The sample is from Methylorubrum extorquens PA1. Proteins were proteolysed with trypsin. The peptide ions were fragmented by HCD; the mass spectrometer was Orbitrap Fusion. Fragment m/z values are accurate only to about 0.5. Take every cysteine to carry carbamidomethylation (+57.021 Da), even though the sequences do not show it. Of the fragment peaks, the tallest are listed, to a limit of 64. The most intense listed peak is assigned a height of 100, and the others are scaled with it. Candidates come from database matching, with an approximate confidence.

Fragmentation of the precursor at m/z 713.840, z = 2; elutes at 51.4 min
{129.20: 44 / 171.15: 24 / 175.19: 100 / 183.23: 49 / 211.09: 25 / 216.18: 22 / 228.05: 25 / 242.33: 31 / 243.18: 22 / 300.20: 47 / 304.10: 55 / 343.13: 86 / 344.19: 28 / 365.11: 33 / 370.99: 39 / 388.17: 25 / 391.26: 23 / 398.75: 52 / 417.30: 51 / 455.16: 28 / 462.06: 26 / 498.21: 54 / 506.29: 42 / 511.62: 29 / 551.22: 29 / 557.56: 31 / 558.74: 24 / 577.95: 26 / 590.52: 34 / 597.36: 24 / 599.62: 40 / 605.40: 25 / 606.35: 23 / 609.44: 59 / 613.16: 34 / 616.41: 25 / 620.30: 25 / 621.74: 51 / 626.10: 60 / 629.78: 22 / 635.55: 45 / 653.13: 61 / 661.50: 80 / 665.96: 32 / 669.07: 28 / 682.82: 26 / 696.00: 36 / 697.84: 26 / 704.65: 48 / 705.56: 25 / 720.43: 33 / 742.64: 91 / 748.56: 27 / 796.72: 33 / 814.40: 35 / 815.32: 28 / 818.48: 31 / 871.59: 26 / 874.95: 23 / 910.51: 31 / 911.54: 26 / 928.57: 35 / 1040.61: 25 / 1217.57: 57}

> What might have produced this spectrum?
(-17.03)-QMGAQNTPAQLER
Certainty: near certain

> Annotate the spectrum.
  175.19 y1
  304.10 y2
  417.30 y3
  616.41 y5
  814.40 y7
  928.57 y8
  300.20 b3
  370.99 b4
  613.16 b6
  704.65 precursor-H2O(2+)

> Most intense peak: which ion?
At m/z 175.19: y1, corresponding to the last residue (R), charge 1+.